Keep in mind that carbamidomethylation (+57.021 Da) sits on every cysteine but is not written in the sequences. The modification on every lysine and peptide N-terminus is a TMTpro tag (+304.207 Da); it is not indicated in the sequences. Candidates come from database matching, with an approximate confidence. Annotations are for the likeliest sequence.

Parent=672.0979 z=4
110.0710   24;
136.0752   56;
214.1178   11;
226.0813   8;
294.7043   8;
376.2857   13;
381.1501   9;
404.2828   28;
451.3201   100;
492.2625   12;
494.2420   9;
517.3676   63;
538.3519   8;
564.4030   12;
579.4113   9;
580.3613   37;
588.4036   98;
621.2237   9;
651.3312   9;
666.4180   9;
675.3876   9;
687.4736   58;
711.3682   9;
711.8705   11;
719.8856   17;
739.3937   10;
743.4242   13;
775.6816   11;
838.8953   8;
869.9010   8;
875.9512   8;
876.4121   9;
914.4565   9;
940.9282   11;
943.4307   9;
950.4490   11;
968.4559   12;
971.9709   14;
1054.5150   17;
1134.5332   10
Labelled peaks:
451.3201: y1
580.3613: y2
743.4242: y3
1134.5332: y6
404.2828: b1
517.3676: b2
588.4036: b3
687.4736: b4
719.8856: b10^2
914.4565: b13^2
971.9709: b14^2
869.9010: y11-H2O^2
711.3682: b10-NH3^2
376.2857: a1
214.1178: internal VN
381.1501: internal NEH
110.0710: immonium H
136.0752: immonium Y
711.8705: b10-NH3^2 M+1
Assignment: VLAVNQENEHLM[Oxidation]EDYEK
Confidence: 99%
Alternative assignments: none
Mods: oxidation on M12
Formula: C104[13C]14H187N25[15N]4O39S
Bond coverage: 10 of 16
From protein: Alpha-actinin-4 (ACTN4, O43707)
Residues: 284-300
Protein's organism: Homo sapiens
Neutral mass: 2684.362 Da
Order not fixed by the main ion series: N5-H10, M12-E13

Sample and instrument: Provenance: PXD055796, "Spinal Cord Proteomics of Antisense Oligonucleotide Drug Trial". Organism of origin: Homo sapiens. The sample: run type: fraction series; material: spinal cord tissue; extract: high-pH reversed-phase peptide fraction; fraction: 60. Proteins were digested with trypsin. Run on Orbitrap Astral, fragmented with HCD.